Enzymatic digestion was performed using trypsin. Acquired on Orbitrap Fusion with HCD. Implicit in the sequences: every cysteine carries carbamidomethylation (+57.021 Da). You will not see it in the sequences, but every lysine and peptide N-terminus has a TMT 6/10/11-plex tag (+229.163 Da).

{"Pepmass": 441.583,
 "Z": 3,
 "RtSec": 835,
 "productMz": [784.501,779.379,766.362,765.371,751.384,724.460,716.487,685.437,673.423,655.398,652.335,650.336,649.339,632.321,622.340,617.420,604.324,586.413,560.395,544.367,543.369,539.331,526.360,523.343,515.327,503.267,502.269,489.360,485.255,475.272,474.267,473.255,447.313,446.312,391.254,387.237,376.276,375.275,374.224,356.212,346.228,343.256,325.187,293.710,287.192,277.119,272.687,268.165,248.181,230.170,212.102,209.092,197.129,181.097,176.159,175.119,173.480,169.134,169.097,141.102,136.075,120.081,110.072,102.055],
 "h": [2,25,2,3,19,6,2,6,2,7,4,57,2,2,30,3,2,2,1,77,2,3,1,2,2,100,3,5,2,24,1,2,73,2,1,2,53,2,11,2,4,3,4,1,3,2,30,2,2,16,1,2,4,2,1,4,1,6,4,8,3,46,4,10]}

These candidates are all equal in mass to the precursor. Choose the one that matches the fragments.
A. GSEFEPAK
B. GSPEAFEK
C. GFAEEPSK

A, namely GSEFEPAK. b and y ions matched: 9 for A, 4 for B and 2 for C.

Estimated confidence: very strong, 99%
Assignments: 376.276 y(1), 447.313 y(2), 544.367 y(3), 272.687 y(3)²⁺, 287.192 b(1), 374.224 b(2), 503.267 b(3), 650.336 b(4), 779.379 b(5), 655.398 y(4)-H2O, 356.212 b(2)-H2O, 485.255 b(3)-H2O, 632.321 b(4)-H2O, 346.228 a(2), 622.340 a(4), 751.384 a(5), 141.102 int(PA-CO), 169.097 int(PA), 277.119 int(EF), 102.055 imm(E), 120.081 imm(F), 230.170 tag ion